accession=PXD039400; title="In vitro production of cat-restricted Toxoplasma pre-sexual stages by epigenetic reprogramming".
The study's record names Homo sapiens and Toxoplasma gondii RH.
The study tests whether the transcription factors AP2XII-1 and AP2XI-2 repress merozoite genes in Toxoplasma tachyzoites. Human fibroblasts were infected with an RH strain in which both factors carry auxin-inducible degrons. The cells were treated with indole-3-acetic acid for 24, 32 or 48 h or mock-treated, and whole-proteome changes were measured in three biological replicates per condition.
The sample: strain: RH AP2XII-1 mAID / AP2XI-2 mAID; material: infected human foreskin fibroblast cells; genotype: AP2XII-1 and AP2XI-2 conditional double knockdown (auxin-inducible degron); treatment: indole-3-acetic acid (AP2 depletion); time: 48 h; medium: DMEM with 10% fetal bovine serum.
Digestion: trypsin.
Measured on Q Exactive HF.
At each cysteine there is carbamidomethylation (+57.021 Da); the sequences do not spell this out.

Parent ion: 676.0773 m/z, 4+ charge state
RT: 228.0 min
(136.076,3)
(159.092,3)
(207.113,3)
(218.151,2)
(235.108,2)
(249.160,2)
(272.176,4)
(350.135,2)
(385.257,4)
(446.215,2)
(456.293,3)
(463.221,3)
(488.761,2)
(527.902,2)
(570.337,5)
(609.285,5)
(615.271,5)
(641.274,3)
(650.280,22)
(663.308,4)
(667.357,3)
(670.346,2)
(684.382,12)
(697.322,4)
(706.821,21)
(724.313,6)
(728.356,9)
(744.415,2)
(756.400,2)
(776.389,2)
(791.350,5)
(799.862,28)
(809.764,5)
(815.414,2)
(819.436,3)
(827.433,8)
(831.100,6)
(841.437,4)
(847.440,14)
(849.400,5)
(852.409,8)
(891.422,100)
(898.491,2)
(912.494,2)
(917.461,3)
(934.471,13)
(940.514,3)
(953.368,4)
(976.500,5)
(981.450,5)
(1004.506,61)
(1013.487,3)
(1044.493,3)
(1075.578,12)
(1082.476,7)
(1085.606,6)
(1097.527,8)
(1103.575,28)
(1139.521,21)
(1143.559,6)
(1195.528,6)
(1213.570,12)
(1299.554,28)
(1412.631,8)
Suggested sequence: YIDRDLDLVWLCGTEKDFDEAK (0.99)
Modified residues: only the fixed ones
Calculated mass: 2700.2741 Da
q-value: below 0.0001
Protein's organism: Toxoplasma gondii
Observed mass: 2700.280 Da
Order taken from the database: Y1-D5, G13-T14, F18-E20, A21-K22
Peak annotations: 136.076 = imm. Y; 159.092 = imm. W; 218.151 = y2; 249.160 = a2; 446.215 = b7++; 609.285 = y5; 641.274 = y11-H2O++; 650.280 = y11++; 663.308 = b5; 706.821 = y12++; 724.313 = y6; 776.389 = b6; 791.350 = y13-NH3++; 799.862 = y13++; 849.400 = y14++; 852.409 = y7; 891.422 = b7; 981.450 = y8; 1004.506 = b8; 1075.578 = a9; 1103.575 = b9; 1139.521 = y10; 1299.554 = y11; 1412.631 = y12
Probable co-eluting peptide: SFIDYAIDYSYNNAPLR [z=3] - 235.108 = b2; 385.257 = y3; 456.293 = y4; 463.221 = b4; 570.337 = y5; 684.382 = y6; 697.322 = b6; 847.440 = y7; 934.471 = y8